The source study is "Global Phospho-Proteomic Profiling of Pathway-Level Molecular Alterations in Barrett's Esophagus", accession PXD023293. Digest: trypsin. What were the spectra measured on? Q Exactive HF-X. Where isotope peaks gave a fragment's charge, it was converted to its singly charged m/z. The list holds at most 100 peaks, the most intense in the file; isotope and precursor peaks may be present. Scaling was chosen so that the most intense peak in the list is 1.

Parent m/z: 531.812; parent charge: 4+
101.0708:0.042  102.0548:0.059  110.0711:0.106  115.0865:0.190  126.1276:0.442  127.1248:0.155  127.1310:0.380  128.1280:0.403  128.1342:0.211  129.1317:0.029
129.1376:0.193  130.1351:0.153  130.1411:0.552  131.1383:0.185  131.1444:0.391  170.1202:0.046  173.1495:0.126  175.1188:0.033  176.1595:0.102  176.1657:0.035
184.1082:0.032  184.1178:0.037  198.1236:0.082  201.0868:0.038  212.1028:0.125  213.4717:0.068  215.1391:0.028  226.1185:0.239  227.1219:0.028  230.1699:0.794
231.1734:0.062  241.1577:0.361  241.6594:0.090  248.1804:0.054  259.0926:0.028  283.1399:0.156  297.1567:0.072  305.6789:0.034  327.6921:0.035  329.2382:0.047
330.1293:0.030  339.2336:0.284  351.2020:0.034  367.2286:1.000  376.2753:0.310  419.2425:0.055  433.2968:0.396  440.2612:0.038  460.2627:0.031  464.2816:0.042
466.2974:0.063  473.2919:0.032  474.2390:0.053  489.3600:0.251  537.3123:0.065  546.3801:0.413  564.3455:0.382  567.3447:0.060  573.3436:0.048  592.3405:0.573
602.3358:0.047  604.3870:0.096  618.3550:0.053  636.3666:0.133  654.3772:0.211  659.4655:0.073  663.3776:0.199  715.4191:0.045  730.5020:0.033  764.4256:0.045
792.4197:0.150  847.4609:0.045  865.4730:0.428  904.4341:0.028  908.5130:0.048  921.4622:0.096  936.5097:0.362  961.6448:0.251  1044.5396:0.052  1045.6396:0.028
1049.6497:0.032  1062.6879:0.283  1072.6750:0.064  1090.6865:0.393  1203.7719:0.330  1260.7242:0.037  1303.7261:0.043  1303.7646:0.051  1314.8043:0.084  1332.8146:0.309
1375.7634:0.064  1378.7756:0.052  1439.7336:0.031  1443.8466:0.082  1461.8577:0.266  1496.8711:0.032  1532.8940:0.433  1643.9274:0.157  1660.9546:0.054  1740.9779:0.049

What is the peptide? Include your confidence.
(tmt)-HPQAEEIEK(tmt)DIK(tmt) (99%)

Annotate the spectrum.
101.0708 is Q immonium; 102.0548 is E immonium; 110.0711 is H immonium; 126.1276 is tag reporter; 127.1248 is tag reporter; 127.1310 is tag reporter; 128.1280 is tag reporter; 128.1342 is tag reporter; 129.1317 is tag reporter; 129.1376 is tag reporter; 130.1351 is tag reporter; 130.1411 is tag reporter; 131.1383 is tag reporter; 131.1444 is tag reporter; 184.1178 is b(1)^2; 198.1236 is internal-PQ-CO; 201.0868 is internal-AE; 226.1185 is internal-PQ; 227.1219 is internal-PQ 13C; 230.1699 is intact tag; 231.1734 is intact tag 13C; 259.0926 is internal-EE; 297.1567 is internal-PQA; 330.1293 is internal-AEE; 339.2336 is a(1); 367.2286 is b(1); 376.2753 is y(1); 464.2816 is b(2); 473.2919 is internal-K(tmt)D; 489.3600 is y(2); 564.3455 is a(3); 592.3405 is b(3); 602.3358 is internal-EK(tmt)D; 604.3870 is y(3); 663.3776 is b(4); 715.4191 is internal-IEK(tmt)D; 764.4256 is a(5); 792.4197 is b(5); 904.4341 is b(6)-NH3; 921.4622 is b(6); 961.6448 is y(4); 1072.6750 is y(5)-H2O; 1090.6865 is y(5); 1203.7719 is y(6); 1314.8043 is y(7)-H2O; 1332.8146 is y(7); 1443.8466 is y(8)-H2O; 1461.8577 is y(8); 1532.8940 is y(9); 1643.9274 is y(10)-NH3; 1660.9546 is y(10); 1740.9779 is y(11)-NH3

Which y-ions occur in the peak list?
y1, y2, y3, y4, y5, y6, y7, y8, y9 and y10.